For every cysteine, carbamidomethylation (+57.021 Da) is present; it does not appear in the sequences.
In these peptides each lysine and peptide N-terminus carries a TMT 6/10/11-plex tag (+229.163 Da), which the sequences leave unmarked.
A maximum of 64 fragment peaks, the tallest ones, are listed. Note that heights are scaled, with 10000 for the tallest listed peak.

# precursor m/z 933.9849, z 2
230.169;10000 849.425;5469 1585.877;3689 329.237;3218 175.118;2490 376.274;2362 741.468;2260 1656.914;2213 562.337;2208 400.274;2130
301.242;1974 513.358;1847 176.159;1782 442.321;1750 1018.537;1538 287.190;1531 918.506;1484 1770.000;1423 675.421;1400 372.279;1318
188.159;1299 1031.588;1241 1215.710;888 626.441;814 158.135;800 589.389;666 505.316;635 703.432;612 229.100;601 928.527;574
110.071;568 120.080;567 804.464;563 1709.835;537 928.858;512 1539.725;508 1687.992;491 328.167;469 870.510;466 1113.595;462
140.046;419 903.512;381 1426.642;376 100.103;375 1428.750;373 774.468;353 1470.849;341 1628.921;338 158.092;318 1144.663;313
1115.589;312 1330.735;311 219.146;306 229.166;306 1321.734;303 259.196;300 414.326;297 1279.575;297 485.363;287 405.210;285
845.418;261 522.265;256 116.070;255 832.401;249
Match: VLFNAEDPMVFAER [very high, 99%]
Modifications: only the fixed ones; Molecular formula: C82[13C]4H132N19[15N]O24S; Calculated mass: 1865.9549 Da; Mass error: +0.2 ppm; Matched intensity: 42%; Backbone bonds with an ion: 10 of 13; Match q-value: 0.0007; Order taken from the database: M9-V10, F11-E13
Marked peaks: 175.118: y1, 522.265: y4, 849.425: y7, 329.237: b1, 442.321: b2, 589.389: b3, 703.432: b4, 774.468: b5, 903.512: b6, 1018.537: b7, 1115.589: b8, 158.092: y1-NH3, 832.401: y7-NH3, 301.242: a1, 414.326: a2, 328.167: internal PMV, 120.080: imm. F, 230.169: cleaved tag

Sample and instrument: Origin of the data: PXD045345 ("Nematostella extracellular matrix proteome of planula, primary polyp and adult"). Material from Nematostella vectensis was analysed. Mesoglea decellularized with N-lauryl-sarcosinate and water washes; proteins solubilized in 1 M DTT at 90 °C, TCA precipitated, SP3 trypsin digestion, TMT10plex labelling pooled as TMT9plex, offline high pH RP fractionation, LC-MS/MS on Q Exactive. Sample details: material: decellularized mesoglea (extracellular matrix). The digestion used trypsin. The instrument used was Q Exactive.